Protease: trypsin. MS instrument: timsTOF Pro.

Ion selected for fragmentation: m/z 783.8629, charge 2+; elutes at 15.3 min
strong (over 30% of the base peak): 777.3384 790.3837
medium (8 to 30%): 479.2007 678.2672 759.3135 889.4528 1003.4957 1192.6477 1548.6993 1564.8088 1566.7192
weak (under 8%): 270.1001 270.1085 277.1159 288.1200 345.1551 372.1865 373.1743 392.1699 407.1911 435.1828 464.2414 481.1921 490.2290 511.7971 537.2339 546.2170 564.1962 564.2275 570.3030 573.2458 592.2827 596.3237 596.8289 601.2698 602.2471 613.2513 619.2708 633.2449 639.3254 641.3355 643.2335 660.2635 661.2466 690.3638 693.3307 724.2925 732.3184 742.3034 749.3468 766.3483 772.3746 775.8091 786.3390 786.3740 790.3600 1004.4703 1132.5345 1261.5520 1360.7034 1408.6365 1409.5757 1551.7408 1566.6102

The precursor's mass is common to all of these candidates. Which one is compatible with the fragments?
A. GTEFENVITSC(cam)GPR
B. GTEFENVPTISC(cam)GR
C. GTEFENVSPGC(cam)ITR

B fits best. The counts of b and y ions that match are 10 for A, 14 for B and 10 for C.

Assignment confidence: 99%
Fragment assignments:
| m/z | ion |
|---|---|
| 270.1085 | b3-H2O |
| 277.1159 | int EF |
| 288.1200 | b3 |
| 392.1699 | y3 |
| 407.1911 | a4 |
| 435.1828 | b4 |
| 479.2007 | y4 |
| 490.2290 | int FENV |
| 546.2170 | b5-H2O |
| 564.2275 | b5 |
| 592.2827 | y5 |
| 660.2635 | b6-H2O |
| 661.2466 | b6-NH3 |
| 678.2672 | b6 |
| 693.3307 | y6 |
| 749.3468 | a7 |
| 772.3746 | y7-H2O |
| 777.3384 | b7 |
| 790.3837 | y7 |
| 889.4528 | y8 |
| 1003.4957 | y9 |
| 1132.5345 | y10 |
| 1408.6365 | y12 |
| 1566.7192 | parent |